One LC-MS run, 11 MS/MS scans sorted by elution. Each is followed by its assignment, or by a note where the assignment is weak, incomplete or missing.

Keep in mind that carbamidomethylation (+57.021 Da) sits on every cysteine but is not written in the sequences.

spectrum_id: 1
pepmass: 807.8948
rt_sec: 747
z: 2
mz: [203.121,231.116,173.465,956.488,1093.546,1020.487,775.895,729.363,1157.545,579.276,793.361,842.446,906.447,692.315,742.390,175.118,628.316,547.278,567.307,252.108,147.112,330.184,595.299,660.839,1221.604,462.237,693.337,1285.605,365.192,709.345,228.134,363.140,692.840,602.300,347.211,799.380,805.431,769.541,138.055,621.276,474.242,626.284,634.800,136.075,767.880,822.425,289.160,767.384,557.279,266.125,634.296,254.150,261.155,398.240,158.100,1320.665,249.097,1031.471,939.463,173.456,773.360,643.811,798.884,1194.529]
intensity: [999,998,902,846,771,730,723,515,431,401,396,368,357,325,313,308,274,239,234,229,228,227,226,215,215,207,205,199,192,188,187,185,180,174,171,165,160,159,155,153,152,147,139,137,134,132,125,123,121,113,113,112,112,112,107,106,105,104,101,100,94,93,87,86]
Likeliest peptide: not identified
Measured neutral mass: 1613.775 Da

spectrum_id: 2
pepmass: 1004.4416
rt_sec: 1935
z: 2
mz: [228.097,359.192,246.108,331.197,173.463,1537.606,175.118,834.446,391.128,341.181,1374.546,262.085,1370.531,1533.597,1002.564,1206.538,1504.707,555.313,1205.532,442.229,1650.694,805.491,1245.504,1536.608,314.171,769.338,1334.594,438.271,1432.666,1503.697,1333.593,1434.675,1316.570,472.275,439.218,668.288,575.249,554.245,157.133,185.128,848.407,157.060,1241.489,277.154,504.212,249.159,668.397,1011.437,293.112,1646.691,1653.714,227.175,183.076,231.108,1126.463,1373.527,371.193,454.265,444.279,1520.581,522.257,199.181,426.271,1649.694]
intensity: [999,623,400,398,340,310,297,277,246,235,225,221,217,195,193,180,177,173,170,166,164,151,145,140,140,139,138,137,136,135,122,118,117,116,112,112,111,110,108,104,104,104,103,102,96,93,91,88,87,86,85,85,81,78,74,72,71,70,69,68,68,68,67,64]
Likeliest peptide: SSAILYEDDNQTNDYEK selected as M+3
Probability: 99%
Modifications: none | Measured neutral mass: 2006.869 Da (M+3 peak)
Ions assigned:
m/z 157.060: b2-H2O
m/z 228.097: b3-H2O
m/z 246.108: b3
m/z 331.197: a4
m/z 341.181: b4-H2O
m/z 359.192: b4
m/z 439.218: y3
m/z 444.279: a5
m/z 454.265: b5-H2O
m/z 472.275: b5
m/z 554.245: y4
m/z 668.288: y5
m/z 769.338: y6
m/z 1011.437: y8
m/z 1126.463: y9
m/z 1241.489: y10
m/z 1370.531: y11
m/z 1533.597: y12
m/z 1646.691: y13

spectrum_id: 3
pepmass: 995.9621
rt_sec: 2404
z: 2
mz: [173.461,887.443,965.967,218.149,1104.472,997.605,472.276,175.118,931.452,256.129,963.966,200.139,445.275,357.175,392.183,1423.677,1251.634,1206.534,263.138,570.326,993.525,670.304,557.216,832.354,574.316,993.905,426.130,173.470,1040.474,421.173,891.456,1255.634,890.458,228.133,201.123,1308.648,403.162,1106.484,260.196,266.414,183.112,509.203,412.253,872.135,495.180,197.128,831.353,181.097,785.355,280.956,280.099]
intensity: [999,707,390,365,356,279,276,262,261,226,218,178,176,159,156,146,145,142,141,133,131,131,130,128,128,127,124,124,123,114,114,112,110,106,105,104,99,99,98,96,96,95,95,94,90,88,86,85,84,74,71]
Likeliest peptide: SSVM[Oxidation]FDGHNLPTDENLAK
Probability: 90%
Modifications: oxidation on M4 | Measured neutral mass: 1989.910 Da
Ions assigned:
m/z 200.139: y2-H2O
m/z 201.123: y2-NH3
m/z 218.149: y2
m/z 256.129: b3-H2O
m/z 357.175: b4-CH4SO
m/z 403.162: b4-H2O
m/z 421.173: b4
m/z 445.275: y4
m/z 509.203: internal-VM[Oxidation]FD
m/z 557.216: internal-PTDEN
m/z 574.316: y5
m/z 670.304: internal-PTDENL
m/z 887.443: y8
m/z 963.966: prec-CH4SO(2+)
m/z 1040.474: b10-CH4SO
m/z 1104.472: b10
m/z 1251.634: y11
m/z 1308.648: y12
m/z 1423.677: y13

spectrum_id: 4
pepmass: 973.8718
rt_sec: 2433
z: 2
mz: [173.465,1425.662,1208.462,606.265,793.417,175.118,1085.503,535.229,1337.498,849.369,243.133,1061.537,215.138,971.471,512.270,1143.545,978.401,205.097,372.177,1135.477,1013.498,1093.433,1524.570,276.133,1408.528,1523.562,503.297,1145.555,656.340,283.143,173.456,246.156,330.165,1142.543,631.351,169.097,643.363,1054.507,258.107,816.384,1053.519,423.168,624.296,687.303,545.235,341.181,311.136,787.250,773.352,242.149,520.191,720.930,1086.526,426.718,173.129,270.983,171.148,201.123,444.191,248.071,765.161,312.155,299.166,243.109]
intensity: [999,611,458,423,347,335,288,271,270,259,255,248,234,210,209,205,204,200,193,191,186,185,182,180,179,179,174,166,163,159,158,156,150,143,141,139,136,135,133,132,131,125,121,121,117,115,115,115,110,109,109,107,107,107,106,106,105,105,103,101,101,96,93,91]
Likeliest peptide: FGAM[Oxidation]DAEDDEGWACEAR selected as M+1
Probability: 99%
Modifications: oxidation on M4 | Measured neutral mass: 1945.729 Da (M+1 peak)
Ions assigned:
m/z 175.118: y1
m/z 205.097: b2
m/z 246.156: y2
m/z 276.133: b3
m/z 423.168: b4
m/z 520.191: b5-H2O
m/z 535.229: y4
m/z 545.235: b6-CH4SO
m/z 606.265: y5
m/z 849.369: y7
m/z 978.401: y8
m/z 1093.433: y9
m/z 1208.462: y10
m/z 1337.498: y11
m/z 1408.528: y12
m/z 1523.562: y13
m/z 1524.570: y13+i

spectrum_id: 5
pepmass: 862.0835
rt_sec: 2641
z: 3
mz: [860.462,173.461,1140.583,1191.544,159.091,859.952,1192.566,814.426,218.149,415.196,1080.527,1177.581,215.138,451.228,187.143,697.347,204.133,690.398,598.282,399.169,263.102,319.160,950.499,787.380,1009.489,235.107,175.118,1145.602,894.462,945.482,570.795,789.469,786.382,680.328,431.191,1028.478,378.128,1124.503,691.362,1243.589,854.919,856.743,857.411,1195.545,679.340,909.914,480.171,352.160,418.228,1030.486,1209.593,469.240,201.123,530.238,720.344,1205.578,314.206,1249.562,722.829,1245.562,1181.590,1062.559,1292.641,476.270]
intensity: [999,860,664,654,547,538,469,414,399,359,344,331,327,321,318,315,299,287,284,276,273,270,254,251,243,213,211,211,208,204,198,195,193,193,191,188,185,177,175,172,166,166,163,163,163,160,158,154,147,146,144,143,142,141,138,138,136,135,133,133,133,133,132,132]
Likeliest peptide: LDWLNKYDEEHPTQPIQEEAK selected as M+1
Probability: 75%
Measured neutral mass: 2583.229 Da (M+1 peak)
Ions assigned:
m/z 159.091: imm W
m/z 201.123: a2
m/z 218.149: y2
m/z 415.196: b3
m/z 570.795: y10(2+)
m/z 814.426: y7
m/z 1028.478: y17(2+)
m/z 1030.486: b8-H2O
m/z 1140.583: y10

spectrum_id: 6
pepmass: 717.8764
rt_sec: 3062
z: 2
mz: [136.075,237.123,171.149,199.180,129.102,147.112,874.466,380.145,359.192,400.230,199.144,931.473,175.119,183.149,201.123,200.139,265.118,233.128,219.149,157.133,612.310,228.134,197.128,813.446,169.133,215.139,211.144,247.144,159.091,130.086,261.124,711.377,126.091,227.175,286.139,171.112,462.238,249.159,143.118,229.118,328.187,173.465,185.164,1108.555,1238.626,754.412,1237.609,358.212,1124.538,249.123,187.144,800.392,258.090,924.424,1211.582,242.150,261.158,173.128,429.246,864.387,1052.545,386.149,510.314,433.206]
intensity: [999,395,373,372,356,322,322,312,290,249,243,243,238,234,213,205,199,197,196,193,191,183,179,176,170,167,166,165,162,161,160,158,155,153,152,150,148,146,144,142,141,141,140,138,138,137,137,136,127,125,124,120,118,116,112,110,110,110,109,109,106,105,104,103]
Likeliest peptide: VPLFINEGEM[Oxidation]IR selected as M+1
Probability: 55%
Measured neutral mass: 1433.738 Da (M+1 peak)
Ions assigned:
m/z 169.133: a2
m/z 175.119: y1
m/z 197.128: b2
m/z 800.392: y7-CH4SO
m/z 813.446: b7
m/z 864.387: y7
m/z 1124.538: y9

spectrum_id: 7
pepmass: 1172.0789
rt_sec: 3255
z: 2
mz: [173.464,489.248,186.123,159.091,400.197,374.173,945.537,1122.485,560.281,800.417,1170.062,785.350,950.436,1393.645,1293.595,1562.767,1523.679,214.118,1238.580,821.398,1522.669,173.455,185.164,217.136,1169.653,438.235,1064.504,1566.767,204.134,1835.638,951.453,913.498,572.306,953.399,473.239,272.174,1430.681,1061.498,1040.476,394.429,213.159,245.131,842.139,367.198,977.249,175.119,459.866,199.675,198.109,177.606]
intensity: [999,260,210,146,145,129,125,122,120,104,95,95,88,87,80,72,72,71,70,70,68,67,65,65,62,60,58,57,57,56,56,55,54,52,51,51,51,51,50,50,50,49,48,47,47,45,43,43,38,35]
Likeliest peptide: MIEFEKPNITVVDQEEAYGK selected as M+3
Probability: 90%
Modifications: none | Measured neutral mass: 2342.143 Da (M+3 peak)
Ions assigned:
m/z 186.123: y2-H2O
m/z 204.134: y2
m/z 217.136: a2
m/z 245.131: b2
m/z 367.198: y3
m/z 374.173: b3
m/z 438.235: y4
m/z 1238.580: y11
m/z 1562.767: y14

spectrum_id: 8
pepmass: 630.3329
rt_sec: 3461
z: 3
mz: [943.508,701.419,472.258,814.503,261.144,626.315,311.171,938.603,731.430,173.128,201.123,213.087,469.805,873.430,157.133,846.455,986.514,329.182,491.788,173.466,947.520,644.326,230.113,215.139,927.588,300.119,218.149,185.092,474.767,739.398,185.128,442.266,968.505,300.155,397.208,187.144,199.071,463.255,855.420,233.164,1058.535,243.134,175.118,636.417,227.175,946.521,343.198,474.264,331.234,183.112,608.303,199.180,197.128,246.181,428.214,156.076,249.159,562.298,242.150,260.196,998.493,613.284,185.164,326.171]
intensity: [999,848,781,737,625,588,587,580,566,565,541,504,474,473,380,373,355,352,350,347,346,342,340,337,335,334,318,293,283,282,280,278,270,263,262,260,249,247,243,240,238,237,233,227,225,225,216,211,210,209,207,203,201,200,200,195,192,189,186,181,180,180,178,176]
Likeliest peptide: QTLAETLADPDTGEIIAK selected as M+3
Probability: 99%
Modifications: none | Measured neutral mass: 1887.977 Da (M+3 peak)
Ions assigned:
m/z 201.123: y2-NH3
m/z 213.087: b2-NH3
m/z 218.149: y2
m/z 230.113: b2
m/z 300.155: internal-LAD
m/z 326.171: b3-NH3
m/z 331.234: y3
m/z 343.198: b3
m/z 397.208: b4-NH3
m/z 463.255: y9-H2O(2+)
m/z 472.258: y9(2+)
m/z 613.284: internal-PDTGEI
m/z 626.315: b6-H2O
m/z 644.326: b6
m/z 731.430: y7
m/z 739.398: b7-H2O
m/z 846.455: y8
m/z 943.508: y9
m/z 1058.535: y10

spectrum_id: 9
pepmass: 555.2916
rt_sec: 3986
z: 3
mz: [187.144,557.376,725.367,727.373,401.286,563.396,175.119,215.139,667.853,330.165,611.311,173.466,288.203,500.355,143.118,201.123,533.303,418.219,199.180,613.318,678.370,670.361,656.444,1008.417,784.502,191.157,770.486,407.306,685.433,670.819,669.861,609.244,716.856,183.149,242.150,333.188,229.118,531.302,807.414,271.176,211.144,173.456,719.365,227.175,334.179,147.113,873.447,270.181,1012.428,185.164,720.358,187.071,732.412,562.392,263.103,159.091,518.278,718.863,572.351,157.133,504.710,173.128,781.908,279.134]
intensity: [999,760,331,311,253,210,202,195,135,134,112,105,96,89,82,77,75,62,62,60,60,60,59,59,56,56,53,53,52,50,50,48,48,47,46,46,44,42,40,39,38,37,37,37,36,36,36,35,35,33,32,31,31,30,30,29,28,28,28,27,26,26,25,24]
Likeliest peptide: TLDLGEAGDNVGVLLR with a sodium ion in place of a proton (+21.982 Da) (unlocalised)
Probability: 90%
Measured neutral mass: 1662.853 Da
Ions assigned:
m/z 175.119: y1
m/z 187.071: internal-GE
m/z 187.144: a2
m/z 199.180: internal-LL-CO
m/z 201.123: internal-LD-CO
m/z 215.139: b2
m/z 227.175: internal-LL
m/z 229.118: internal-LD
m/z 270.181: internal-GVL
m/z 271.176: y2-NH3
m/z 288.203: y2
m/z 330.165: b3
m/z 401.286: y3
m/z 500.355: y4
m/z 518.278: y10(2+)
m/z 557.376: y5
m/z 611.311: y12(2+)
m/z 656.444: y6
m/z 667.853: y13(2+)
m/z 716.856: y14-NH3(2+)
m/z 725.367: y14(2+)
m/z 770.486: y7
m/z 781.908: y15(2+)
m/z 1008.417: b10

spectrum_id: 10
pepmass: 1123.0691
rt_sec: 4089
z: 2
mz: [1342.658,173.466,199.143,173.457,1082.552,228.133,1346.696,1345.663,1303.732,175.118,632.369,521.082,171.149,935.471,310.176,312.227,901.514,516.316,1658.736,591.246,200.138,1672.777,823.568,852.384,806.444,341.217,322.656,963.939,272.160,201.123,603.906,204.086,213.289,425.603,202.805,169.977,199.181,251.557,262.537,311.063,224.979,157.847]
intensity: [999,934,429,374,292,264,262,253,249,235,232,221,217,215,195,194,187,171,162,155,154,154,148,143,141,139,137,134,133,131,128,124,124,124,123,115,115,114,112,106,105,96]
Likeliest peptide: VVIFGGGTGNPYFSTDTTAALR selected as M+1
Probability: 90%
Modifications: none | Measured neutral mass: 2244.124 Da (M+1 peak)
Ions assigned:
m/z 171.149: a2
m/z 175.118: y1
m/z 199.143: b2
m/z 312.227: b3
m/z 516.316: b5
m/z 632.369: y6
m/z 935.471: y9
m/z 1082.552: y10
m/z 1342.658: y12

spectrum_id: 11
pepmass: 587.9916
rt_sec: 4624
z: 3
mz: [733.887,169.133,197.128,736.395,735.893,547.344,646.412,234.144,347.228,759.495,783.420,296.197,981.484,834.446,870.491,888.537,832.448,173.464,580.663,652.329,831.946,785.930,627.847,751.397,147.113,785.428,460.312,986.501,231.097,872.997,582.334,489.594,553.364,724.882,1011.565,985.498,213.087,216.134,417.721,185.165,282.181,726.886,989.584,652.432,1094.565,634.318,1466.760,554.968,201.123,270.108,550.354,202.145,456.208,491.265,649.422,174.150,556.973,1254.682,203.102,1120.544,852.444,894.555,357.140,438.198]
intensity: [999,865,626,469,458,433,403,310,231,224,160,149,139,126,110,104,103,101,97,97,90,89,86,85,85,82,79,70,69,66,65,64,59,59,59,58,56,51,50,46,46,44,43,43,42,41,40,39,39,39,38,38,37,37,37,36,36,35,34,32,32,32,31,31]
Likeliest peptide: VPVPDGSVTELVSILSK + a sodium ion in place of a proton (+21.982 Da) (site open)
Probability: 90%
Measured neutral mass: 1760.953 Da
Ions assigned:
m/z 147.113: y1
m/z 169.133: a2
m/z 197.128: b2
m/z 201.123: internal-VT
m/z 213.087: internal-PD
m/z 216.134: y2-H2O
m/z 234.144: y2
m/z 270.108: internal-PDG
m/z 296.197: b3
m/z 347.228: y3
m/z 357.140: internal-PDGS
m/z 456.208: internal-PDGSV
m/z 460.312: y4
m/z 489.594: y14(3+)
m/z 547.344: y5
m/z 554.968: y16(3+)
m/z 627.847: y12(2+)
m/z 634.318: b7-H2O
m/z 646.412: y6
m/z 652.329: b7
m/z 724.882: y14-H2O(2+)
m/z 733.887: y14(2+)
m/z 751.397: b8
m/z 759.495: y7
m/z 783.420: y15(2+)
m/z 831.946: y16(2+)
m/z 832.448: y16(2+)+i
m/z 852.444: b9
m/z 1011.565: y9
m/z 1254.682: y12
m/z 1466.760: y14

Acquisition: Protease: trypsin. For these measurements the instrument was Orbitrap Fusion and fragmentation was done by HCD.